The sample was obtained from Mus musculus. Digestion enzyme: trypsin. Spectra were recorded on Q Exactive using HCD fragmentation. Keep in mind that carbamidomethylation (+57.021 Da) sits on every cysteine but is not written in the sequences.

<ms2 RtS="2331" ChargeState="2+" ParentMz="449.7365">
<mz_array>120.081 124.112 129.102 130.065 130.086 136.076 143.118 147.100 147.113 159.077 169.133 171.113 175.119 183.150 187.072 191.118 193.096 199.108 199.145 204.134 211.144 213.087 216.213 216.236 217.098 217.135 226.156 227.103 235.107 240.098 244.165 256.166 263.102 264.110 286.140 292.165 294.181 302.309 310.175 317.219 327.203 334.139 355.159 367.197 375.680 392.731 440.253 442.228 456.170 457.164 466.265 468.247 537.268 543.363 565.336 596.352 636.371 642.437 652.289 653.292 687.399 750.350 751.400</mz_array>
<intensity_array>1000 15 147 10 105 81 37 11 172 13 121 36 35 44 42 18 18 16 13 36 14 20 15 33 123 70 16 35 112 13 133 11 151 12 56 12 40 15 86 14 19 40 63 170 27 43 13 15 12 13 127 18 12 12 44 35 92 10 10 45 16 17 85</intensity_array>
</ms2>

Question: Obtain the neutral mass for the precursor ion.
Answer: The value is 897.458 Da, the product of (m/z − 1.00728) and 2.

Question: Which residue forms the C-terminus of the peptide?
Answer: Lysine (K).

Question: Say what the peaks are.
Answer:
  120.081 imm(F)
  129.102 y1-H2O
  130.086 y1-NH3
  136.076 imm(Y)
  143.118 int(AV-CO)
  147.113 y1
  159.077 int(DA-CO)
  171.113 int(AV)
  187.072 int(DA)
  199.145 int(VV)
  235.107 a2
  256.166 int(VVG)
  263.102 b2
  286.140 int(DAV)
  292.165 y2-H2O
  310.175 y2
  327.203 int(AVVG)
  334.139 b3
  367.197 y3
  466.265 y4
  565.336 y5
  636.371 y6
  751.400 y7

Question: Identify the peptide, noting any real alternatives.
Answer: FDAVVGYK
Assignment confidence: 99%